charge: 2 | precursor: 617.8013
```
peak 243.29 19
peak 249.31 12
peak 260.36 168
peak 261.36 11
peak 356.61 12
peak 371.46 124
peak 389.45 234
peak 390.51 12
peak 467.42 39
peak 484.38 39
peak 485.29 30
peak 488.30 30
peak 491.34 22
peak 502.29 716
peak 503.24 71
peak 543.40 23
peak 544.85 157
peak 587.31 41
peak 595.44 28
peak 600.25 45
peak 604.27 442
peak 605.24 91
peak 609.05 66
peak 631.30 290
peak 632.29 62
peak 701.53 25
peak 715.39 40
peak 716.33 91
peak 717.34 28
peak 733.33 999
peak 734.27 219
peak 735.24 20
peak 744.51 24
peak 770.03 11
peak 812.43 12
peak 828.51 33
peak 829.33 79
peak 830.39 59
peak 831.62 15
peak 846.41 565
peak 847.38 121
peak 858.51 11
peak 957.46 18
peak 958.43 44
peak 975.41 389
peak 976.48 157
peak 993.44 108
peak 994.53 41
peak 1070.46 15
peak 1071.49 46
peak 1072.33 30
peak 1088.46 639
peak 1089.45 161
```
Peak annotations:
y2: 260.36
y4-H2O: 484.38
b4: 491.34
y4: 502.29
y4 isotope: 503.24
b5-NH3: 587.31
b5: 604.27
b5 isotope: 605.24
y5: 631.30
y5 isotope: 632.29
b6-H2O: 715.39
b6-NH3: 716.33
b6-NH3 isotope: 717.34
b6: 733.33
b6 isotope: 734.27
y6: 744.51
b7-H2O: 828.51
b7-NH3: 829.33
b7: 846.41
b7 isotope: 847.38
b8-H2O: 957.46
b8-NH3: 958.43
b8: 975.41
b8 isotope: 976.48
b9-NH3: 1071.49
b9-NH3 isotope: 1072.33
b9: 1088.46
b9 isotope: 1089.45
Call: TM(+15.99)QNLEIELQ [99%]
Mass error: -2.5 ppm
Share of listed intensity explained: 83%
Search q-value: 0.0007
Source protein: Keratin, type I cytoskeletal 14 (KRT14, P02533)
Location: 337-346
Taxon: Homo sapiens
Precursor neutral mass: 1233.588 Da

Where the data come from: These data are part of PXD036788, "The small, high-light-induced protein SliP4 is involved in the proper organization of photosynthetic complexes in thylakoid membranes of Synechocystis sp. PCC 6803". Taxon: Synechocystis sp. PCC 6803. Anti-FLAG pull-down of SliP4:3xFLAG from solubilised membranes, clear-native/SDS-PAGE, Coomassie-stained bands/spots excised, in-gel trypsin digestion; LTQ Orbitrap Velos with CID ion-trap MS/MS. Enzyme: trypsin. Acquisition was done on LTQ Orbitrap Velos. Fragment masses are of low resolution, good to about 0.5 m/z.